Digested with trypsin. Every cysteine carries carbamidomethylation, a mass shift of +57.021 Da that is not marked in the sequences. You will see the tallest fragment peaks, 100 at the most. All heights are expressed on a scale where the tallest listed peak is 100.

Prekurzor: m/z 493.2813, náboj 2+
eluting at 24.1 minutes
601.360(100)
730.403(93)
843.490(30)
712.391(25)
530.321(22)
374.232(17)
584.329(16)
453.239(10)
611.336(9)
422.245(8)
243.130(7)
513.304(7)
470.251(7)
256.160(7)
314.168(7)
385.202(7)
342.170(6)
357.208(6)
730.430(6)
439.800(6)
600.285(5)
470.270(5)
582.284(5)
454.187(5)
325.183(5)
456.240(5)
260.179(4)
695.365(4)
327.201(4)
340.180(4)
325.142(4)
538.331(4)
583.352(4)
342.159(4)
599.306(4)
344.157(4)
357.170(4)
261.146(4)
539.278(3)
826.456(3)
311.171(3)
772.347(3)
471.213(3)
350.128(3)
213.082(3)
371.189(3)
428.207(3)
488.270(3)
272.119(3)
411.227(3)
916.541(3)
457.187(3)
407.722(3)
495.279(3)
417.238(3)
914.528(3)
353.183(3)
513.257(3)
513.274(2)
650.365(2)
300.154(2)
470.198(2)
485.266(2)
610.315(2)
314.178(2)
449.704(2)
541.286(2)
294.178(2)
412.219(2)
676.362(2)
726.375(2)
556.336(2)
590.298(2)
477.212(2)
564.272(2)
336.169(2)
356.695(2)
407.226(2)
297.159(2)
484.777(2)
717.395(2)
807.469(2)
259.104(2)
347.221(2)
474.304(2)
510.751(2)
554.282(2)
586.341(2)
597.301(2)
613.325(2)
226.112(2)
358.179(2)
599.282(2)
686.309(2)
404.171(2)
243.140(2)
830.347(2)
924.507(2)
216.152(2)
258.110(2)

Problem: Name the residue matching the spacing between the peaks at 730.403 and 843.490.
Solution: The observed gap, 113.087, agrees with the residue mass of leucine or isoleucine (L/I), 113.084.

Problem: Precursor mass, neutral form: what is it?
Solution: By the relation M = (m/z − 1.00728) × 2, M is 984.548 Da.

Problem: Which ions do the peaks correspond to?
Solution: y3 (374.23), y5 (530.32), y6 (601.36), y7 (730.40), y8 (843.49), y8^2 (422.25), y9 (914.53), b3 (256.16), b4 (385.20), b5 (456.24), b6 (513.27), b8 (726.38), y3-17 (357.21), y5-17 (513.30), y6-17 (584.33), y7-18 (712.39), y7-18^2 (356.70), y8-17 (826.46), a6 (485.27), p-17^2 (484.78), internal LE (243.13), internal ALE (314.17), internal EAGV (357.17), internal LEAG (371.19)

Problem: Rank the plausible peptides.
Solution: AALEAGVNKL, almost certain, 99%

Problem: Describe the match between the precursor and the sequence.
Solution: Theoretical m/z = 493.2875, thus error = -12.5 ppm.

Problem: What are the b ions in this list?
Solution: b3, b4, b5, b6 and b8.

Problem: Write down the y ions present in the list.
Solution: y3, y5, y6, y7, y8 and y9.